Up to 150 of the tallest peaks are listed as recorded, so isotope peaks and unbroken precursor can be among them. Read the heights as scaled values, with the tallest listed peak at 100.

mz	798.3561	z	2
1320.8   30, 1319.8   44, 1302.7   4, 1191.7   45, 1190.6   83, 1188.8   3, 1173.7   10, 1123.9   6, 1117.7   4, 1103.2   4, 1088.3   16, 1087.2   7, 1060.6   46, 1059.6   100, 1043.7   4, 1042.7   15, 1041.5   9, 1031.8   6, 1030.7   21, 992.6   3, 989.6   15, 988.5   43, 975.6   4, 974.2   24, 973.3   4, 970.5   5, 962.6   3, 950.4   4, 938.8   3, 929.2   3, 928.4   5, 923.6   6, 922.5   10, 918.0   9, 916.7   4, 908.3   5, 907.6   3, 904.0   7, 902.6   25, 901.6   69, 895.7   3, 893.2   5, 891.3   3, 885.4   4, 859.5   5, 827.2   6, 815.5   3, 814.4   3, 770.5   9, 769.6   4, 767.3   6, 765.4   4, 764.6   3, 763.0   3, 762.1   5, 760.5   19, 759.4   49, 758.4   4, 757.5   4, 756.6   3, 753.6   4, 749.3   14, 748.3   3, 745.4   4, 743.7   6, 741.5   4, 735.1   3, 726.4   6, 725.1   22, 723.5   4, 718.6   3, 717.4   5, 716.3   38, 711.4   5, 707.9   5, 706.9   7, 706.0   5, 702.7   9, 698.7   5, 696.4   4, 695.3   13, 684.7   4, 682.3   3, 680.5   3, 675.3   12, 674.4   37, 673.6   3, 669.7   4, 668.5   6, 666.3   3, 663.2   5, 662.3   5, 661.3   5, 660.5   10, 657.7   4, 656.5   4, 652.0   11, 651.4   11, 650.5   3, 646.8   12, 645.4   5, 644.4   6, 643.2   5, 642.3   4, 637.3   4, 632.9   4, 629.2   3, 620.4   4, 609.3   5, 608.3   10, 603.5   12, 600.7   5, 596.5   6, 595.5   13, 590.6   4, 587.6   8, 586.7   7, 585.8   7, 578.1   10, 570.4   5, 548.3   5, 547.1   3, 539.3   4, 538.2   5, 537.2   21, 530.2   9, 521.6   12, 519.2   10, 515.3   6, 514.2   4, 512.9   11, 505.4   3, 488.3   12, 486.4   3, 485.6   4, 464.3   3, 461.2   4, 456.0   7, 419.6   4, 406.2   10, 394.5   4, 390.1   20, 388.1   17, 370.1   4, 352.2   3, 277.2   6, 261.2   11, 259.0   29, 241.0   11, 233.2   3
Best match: MTVRDALNSAMEEE
Confidence in the match: almost certain
Competing matches: nothing close
Modifications: none | Elemental formula: C63H106N18O26S2 | Error: +0.6 ppm | Bonds covered: 10 of 13 | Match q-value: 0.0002 | Protein match: Pyruvate dehydrogenase E1 component subunit beta, mitochondrial (pdb1, Q09171) | Residues: 38-51 | Taxon: Schizosaccharomyces pombe | Observed mass: 1594.698 Da | Order not shown by the fragments: M1-T2, V3-R4, L7-N8
Peaks accounted for: 233.2: b2 | 277.2: y2 | 388.1: y3-18 | 406.2: y3 | 488.3: b4 | 519.2: y4-18 | 537.2: y4 | 538.2: y4 M+1 | 603.5: b5 | 608.3: y5 | 609.3: y5 M+1 | 660.5: b12^2+ | 674.4: b6 | 675.3: b6 M+1 | 695.3: y6 | 696.4: y6 M+1 | 725.1: b13^2+ | 770.5: b7-17 | 901.6: b8 | 902.6: b8 M+1 | 922.5: y8 | 923.6: y8 M+1 | 970.5: b9-18 | 988.5: b9 | 989.6: b9 M+1 | 1041.5: b10-18 | 1059.6: b10 | 1060.6: b10 M+1 | 1190.6: b11 | 1191.7: b11 M+1 | 1302.7: b12-17 | 1319.8: b12 | 1320.8: b12 M+1

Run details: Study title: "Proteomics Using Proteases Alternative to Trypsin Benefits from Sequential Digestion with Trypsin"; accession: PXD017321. The sample was obtained from Schizosaccharomyces pombe OY26. Recorded for this sample: strain: oy26; material: whole cell lysate; extract: in-gel digest with GluC. Digestion: Glu-C. Instrument: LTQ Orbitrap Elite (fragmentation by CID). The fragment scans are low resolution (about ±0.5 m/z).